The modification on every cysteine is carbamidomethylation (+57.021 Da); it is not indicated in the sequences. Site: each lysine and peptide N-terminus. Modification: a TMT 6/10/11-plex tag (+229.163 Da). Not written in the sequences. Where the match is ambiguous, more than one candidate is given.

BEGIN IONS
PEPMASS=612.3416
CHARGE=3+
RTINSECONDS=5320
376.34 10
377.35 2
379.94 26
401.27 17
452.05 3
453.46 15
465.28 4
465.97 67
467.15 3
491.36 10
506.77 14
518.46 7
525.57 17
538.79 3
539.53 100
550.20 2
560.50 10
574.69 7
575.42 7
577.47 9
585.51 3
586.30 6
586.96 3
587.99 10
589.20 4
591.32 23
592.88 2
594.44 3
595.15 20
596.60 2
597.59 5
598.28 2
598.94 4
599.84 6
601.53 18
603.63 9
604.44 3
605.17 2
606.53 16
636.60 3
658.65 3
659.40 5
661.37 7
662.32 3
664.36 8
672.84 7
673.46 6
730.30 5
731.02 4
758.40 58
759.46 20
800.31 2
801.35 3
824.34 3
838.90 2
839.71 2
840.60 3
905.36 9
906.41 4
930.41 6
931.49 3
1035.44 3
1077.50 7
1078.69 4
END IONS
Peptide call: ASLYHEFPGLDK (99%)
Modified residues: only the fixed ones
Elemental formula: C80[13C]8H133N17[15N]2O23
Error: -0.1 ppm
Explained intensity: 65%
Cleavages seen: 7 of 11
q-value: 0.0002
Measured neutral mass: 1834.003 Da
Assignments: y1+ = 376.34 | y2+ = 491.36 | y4+ = 661.37 | y5+ = 758.40 | y5++ = 379.94 | y6+ = 905.36 | y6++ = 453.46 | b4+ = 664.36 | b5+ = 801.35 | b5++ = 401.27 | b6+ = 930.41 | b6++ = 465.97 | b7+ = 1077.50 | b7++ = 539.53 | b8++ = 587.99 | b10++ = 672.84 | b11++ = 730.30 | y8-H2O++ = 577.47 | prec-H2O+++ = 606.53 | y1+ M+1 = 377.35 | y4+ M+1 = 662.32 | y5+ M+1 = 759.46 | y6+ M+1 = 906.41 | b6+ M+1 = 931.49 | b7+ M+1 = 1078.69

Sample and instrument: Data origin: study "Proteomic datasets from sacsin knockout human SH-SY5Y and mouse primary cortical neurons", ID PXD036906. Material from Mus musculus was analysed. The enzyme used for digestion was trypsin. The data were collected using CID fragmentation. Fragment tolerance: 0.5 m/z.